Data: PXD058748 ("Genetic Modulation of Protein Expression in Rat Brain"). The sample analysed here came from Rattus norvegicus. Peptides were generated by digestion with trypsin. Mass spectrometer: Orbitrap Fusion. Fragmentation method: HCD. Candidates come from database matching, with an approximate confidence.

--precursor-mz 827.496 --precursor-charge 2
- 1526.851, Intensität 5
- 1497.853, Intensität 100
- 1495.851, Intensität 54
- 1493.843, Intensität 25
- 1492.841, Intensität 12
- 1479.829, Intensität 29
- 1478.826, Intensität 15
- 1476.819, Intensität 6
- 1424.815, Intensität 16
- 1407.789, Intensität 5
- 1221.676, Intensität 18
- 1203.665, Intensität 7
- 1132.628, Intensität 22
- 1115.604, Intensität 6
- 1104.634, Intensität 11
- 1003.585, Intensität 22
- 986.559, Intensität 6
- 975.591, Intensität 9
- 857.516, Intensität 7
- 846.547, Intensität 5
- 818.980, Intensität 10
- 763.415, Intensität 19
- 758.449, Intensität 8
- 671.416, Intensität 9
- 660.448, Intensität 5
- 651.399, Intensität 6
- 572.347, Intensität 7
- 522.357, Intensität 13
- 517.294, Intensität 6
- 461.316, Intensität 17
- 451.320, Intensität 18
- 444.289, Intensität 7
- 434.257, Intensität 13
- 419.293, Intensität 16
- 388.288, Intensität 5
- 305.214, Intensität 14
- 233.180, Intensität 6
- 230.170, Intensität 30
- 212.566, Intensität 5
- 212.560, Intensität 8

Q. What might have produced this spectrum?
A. (tmtpro)-RQVSVEEAK(tmtpro) - 0.99

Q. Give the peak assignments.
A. 305.214 (intact tag), 451.320 (y1), 461.316 (b1), 522.357 (y2), 572.347 (b2-NH3), 651.399 (y3), 660.448 (a3), 671.416 (b3-NH3), 758.449 (b4-NH3), 763.415 (y4-NH3), 818.980 (precursor-NH3++), 857.516 (b5-NH3), 975.591 (a6), 986.559 (b6-NH3), 1003.585 (b6), 1104.634 (a7), 1115.604 (b7-NH3), 1132.628 (b7), 1203.665 (b8)

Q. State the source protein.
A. Ras-related protein Ral-A (Rala, P63322), residues 135 to 143.

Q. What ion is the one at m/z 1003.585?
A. Identity of m/z 1003.585: b6 - the first 6 residues (RQVSVE), charge 1+.

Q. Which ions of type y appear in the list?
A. y1, y2 and y3.